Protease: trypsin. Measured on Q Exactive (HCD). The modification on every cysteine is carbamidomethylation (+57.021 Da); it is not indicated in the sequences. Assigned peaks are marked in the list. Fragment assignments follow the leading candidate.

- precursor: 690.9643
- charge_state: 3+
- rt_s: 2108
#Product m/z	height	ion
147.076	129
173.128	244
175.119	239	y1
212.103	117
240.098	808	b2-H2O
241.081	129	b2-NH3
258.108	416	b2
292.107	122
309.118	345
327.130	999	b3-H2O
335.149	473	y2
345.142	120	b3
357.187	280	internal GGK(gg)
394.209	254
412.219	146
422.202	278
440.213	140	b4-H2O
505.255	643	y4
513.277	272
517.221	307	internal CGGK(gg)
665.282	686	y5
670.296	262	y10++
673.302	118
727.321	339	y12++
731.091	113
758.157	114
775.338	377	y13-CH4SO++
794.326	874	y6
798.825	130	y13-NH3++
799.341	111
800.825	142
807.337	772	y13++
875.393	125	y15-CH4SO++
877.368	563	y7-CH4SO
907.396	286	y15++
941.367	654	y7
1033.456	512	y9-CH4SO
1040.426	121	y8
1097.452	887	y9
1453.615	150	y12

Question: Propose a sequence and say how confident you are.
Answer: EQSLCGGK(gg)GVM(ox)ECGICR [confident]

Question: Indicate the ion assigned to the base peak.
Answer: That's b3-H2O at m/z 327.130, in other words the first 3 residues (EQS), charge 1+ after loss of water.